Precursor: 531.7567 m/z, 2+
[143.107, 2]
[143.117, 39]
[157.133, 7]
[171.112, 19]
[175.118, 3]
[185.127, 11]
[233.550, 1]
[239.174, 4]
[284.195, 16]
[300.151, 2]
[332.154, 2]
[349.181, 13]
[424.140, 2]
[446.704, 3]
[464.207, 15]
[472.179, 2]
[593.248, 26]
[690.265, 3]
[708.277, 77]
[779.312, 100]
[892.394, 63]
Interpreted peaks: a2 143.117; int. LA-CO 157.133; b2 171.112; y1 175.118; int. LA 185.127; b3 284.195; int. LAD 300.151; y3-NH3 332.154; y3 349.181; y8²⁺ 446.704; y4 464.207; y5 593.248; y6-H2O 690.265; y6 708.277; y7 779.312; y8 892.394
First choice: GILADEDSSR
Posterior probability: 99%
Molecular formula: C42H71N13O19; Precursor mass error: -0.1 ppm; Share of listed intensity explained: 97%; Bond coverage: 7 of 9; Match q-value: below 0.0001; Protein: Fatty acid synthase (FASN, P49327); Species: Homo sapiens; Measured neutral mass: 1061.499 Da

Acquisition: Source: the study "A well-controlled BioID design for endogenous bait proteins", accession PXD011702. Derived from Homo sapiens. Sample details: strain: HCT116; material: cells; treatment: doxorubicin and biotin; dose: doxorubicin 1 µM; biotin 50 µM; time: 24 h; medium: McCoy's 5A with dialyzed FBS; extract: streptavidin enrichment of biotinylated proteins. The proteins had been digested by trypsin. These spectra were measured on Q Exactive. Fragments with a clear isotope pattern were recalculated as singly charged ions.